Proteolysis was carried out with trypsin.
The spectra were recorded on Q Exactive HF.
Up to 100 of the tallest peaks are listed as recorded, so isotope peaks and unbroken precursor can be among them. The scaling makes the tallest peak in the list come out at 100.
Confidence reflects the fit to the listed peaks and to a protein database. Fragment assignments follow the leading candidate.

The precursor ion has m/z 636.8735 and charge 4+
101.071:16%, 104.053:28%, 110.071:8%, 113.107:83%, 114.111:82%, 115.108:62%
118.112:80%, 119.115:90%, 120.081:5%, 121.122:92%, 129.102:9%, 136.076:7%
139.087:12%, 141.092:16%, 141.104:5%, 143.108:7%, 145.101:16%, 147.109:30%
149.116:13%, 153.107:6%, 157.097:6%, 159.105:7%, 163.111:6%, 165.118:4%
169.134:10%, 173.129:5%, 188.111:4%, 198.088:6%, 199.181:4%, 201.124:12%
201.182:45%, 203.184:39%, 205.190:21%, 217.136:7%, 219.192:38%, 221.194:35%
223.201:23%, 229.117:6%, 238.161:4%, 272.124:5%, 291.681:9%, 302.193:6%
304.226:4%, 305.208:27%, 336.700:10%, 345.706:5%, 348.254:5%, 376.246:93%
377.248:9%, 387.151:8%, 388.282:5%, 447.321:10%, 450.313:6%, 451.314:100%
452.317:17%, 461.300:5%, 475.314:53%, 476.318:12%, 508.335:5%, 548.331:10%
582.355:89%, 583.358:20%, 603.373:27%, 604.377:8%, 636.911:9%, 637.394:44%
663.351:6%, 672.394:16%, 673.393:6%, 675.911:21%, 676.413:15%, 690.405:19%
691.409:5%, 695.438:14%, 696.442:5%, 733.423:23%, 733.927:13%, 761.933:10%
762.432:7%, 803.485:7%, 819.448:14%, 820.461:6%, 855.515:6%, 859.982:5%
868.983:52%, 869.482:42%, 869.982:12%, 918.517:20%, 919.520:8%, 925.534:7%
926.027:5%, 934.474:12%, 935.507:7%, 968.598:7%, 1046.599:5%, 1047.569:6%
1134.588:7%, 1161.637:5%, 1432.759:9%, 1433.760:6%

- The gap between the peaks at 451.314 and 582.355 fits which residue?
  The residue matching the gap of 131.041 is methionine (M), residue mass 131.040.

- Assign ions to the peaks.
  451.314 y1, 582.355 y2, 291.681 y2++, 695.438 y3, 376.246 b1, 475.314 b2, 603.373 b3, 690.405 b4, 803.485 b5, 918.517 b6, 675.911 b7++, 733.423 b8++, 761.933 b9++, 868.983 b11++, 925.534 b12++, 1047.569 b14++, 672.394 b4-H2O, 859.982 b11-H2O++, 348.254 a1, 447.321 a2, 129.102 int GV-CO, 157.097 int GV, 173.129 int SL-CO, 201.124 int SL, 229.117 int LD, 272.124 int N(deam)GV, 387.151 int N(deam)GVD, 548.331 int DK(itraq8), 101.071 imm Q, 104.053 imm M, 305.208 tag ion, 113.107 tag reporter, 114.111 tag reporter, 115.108 tag reporter, 118.112 tag reporter, 119.115 tag reporter, 121.122 tag reporter, 377.248 b1 iso1, 452.317 y1 iso1, 476.318 b2 iso1, 583.358 y2 iso1, 604.377 b3 iso1, 673.393 b4-H2O iso1, 676.413 b7++ iso1, 691.409 b4 iso1, 696.442 y3 iso1, 733.927 b8++ iso1, 762.432 b9++ iso1, 869.482 b11++ iso1, 869.982 b11++ iso2, 919.520 b6 iso1, 926.027 b12++ iso1

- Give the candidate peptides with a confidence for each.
  (itraq8)-AVQSLDK(itraq8)N(deam)GVDLLMK(itraq8)
Estimated confidence: 99%
Runners-up: none close

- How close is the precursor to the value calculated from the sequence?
  Theoretical m/z = 636.8763, thus error = -4.4 ppm.